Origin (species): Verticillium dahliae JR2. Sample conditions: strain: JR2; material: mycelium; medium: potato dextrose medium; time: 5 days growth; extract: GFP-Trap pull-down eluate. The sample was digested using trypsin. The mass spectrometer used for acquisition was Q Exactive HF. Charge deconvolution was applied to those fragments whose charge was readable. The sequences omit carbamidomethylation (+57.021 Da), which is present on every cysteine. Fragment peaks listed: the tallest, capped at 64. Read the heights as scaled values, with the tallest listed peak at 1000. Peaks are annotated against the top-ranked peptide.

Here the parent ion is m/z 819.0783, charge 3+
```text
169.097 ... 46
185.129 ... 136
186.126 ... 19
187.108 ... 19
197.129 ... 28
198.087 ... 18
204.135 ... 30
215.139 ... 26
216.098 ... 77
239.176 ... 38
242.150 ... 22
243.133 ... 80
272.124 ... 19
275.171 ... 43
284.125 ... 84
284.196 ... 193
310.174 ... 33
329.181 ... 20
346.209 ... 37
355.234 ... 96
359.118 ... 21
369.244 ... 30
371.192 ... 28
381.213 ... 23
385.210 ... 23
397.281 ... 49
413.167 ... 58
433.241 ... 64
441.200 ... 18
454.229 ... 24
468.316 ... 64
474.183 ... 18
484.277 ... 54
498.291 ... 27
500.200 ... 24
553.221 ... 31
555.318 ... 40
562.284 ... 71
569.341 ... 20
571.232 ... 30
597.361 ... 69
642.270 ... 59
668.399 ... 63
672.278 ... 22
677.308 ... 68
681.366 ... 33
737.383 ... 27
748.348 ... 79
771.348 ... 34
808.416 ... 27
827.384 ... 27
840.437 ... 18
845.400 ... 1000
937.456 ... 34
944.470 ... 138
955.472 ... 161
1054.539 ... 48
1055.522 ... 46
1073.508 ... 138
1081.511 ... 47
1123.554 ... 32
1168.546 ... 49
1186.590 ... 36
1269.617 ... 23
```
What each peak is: 204.135 y2+ +GK, 275.171 y3+ +A, 346.209 y4+ +A, 433.241 y5+ +S, 562.284 y6+ +E, 677.308 y7+ +D, 748.348 y8+ +A, 845.400 y9+ +P, 944.470 y10+ +V, 1073.508 y11+ +E, 1186.590 y12+ +L, 185.129 b2+ +IA, 284.196 b3+ +V, 397.281 b4+ +L, 468.316 b5+ +A, 597.361 b6+ +E, 668.399 b7+ +A, 840.437 b9+ +GD, 955.472 b10+ +D, 1054.539 b11+ +V, 186.126 y2-H2O+, 187.108 y2-NH3+, 329.181 y4-NH3+, 827.384 y9-H2O+, 937.456 b10-H2O+, 1123.554 b12-H2O+, 169.097 internal-PA, 197.129 internal-VP, 198.087 internal-SQ-H2O, 215.139 internal-LE-CO, 216.098 internal-SQ, 242.150 internal-QL, 243.133 internal-LE, 272.124 internal-AEA, 284.125 internal-PAD, 355.234 internal-AVLA, 359.118 internal-AGDD, 371.192 internal-QLE, 385.210 internal-LAEA, 413.167 internal-PADE, 500.200 internal-PADES, 571.232 internal-PADESA
Best hit: IAVLAEAGDDVSQLEVPADESAAGK
How sure: very high
Other candidates: none
Mods: none | Molecular formula: C104H171N27O41 | Precursor error: +0.2 ppm | Bonds covered: 20 of 24 | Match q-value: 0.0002 | Neutral mass: 2454.213 Da